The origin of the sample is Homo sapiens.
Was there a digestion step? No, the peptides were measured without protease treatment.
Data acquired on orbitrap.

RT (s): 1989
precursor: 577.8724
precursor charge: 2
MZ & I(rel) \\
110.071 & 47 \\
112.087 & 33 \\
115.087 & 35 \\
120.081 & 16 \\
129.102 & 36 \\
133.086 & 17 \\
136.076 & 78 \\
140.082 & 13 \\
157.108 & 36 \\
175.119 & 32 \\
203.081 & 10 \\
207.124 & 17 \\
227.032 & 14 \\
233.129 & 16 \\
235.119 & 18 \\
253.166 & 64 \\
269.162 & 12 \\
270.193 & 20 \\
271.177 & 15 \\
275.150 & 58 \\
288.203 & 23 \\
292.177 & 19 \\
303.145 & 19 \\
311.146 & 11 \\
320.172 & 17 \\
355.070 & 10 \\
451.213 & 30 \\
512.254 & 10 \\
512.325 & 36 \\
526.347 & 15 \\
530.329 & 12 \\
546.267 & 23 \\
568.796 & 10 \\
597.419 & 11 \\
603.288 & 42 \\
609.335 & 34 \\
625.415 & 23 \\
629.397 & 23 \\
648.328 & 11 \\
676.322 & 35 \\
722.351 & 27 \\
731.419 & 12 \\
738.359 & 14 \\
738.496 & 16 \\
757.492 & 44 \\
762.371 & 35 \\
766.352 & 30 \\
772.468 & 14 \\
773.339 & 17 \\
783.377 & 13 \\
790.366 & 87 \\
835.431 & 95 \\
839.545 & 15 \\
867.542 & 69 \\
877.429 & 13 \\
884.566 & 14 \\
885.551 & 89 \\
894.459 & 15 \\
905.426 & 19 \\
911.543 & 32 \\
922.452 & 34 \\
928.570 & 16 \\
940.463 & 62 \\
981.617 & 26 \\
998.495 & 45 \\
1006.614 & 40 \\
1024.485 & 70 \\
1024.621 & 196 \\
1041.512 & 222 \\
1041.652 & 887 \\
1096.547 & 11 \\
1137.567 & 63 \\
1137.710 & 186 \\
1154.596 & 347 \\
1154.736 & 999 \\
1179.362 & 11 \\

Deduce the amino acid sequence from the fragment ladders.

The precursor at m/z 577.8724, charge 2+, has a neutral mass of 1153.730 Da.

y ions, from the C-terminus, starting at water plus a proton (19.018):
y2 288.203: +269.185 = possibly L/I + R (order not shown)
y4 530.329: +242.126 = possibly E + L/I, or K + N (order not shown)
y5 629.397: +99.068 = V
y6 757.492: +128.095 = K
y7 885.551: +128.059 = Q
y8 1041.652: +156.101 = R
Taking the last y ion from MH+ leaves 113.09 = L/I

Reading the b ions from the N-terminus, with a proton (1.007) as the start:
b2 270.193: +269.186 = possibly L/I + R (order not shown)
b4 526.347: +256.154 = possibly K + Q (order not shown)
b5 625.415: +99.068 = V
b6 738.496: +113.081 = L/I
b7 867.542: +129.046 = E
MH+ less water exceeds the last b ion by 269.18, corresponding to possibly L/I + R (order not shown)

Partial sequence: LRQKVLE[269.185]. L stands for leucine or isoleucine, which have the same mass.

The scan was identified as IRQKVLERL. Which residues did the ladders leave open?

RL weighs 269.185, for the gap of 269.185.
Whole peptide: calculated 1153.730 Da, measured 1153.730.

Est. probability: 0.99
Assignments: imm. R-NH3 at 112.087; b2-NH3 at 253.166; b2 at 270.193; y2-NH3 at 271.177; y2 at 288.203; b8 2+ at 512.325; b4 at 526.347; y4 at 530.329; a5 at 597.419; b5 at 625.415; y5 at 629.397; b6 at 738.496; y6 at 757.492; a7 at 839.545; b7 at 867.542; y7 at 885.551; b8-NH3 at 1006.614; y8-NH3 at 1024.621; y8 at 1041.652; p at 1154.736
Another precursor seems to contribute: RYPEGYRTL, charge 2, m/z 577.80; its peaks: b2 at 320.172; b4 at 546.267; b5 at 603.288; y5 at 609.335; b6 at 766.352; y7 at 835.431; b7 at 922.452; y8 at 998.495